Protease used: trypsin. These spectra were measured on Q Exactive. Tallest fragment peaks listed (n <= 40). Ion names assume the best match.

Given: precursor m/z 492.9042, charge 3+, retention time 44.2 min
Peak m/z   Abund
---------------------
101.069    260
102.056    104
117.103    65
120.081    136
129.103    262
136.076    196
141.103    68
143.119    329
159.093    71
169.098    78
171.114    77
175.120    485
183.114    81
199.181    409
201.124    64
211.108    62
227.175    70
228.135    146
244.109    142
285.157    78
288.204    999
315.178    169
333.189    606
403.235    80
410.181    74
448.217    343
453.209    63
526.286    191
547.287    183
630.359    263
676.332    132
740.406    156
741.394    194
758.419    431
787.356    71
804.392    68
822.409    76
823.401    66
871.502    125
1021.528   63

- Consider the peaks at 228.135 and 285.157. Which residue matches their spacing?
  For a gap of 57.022, the match is glycine (G), with residue mass 57.021.

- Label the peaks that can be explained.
  175.120 y1 +R, 333.189 y3 +GT, 448.217 y4 +D, 547.287 y5 +V, 676.332 y6 +E, 804.392 y7 +Q, 228.135 b2 +VQ, 285.157 b3 +G, 315.178 y3-H2O, 787.356 y7-NH3, 211.108 b2-NH3, 102.056 imm E, 159.093 imm W

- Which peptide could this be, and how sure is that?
  #1 VQGWMAQEVDGTR (confidence 99%)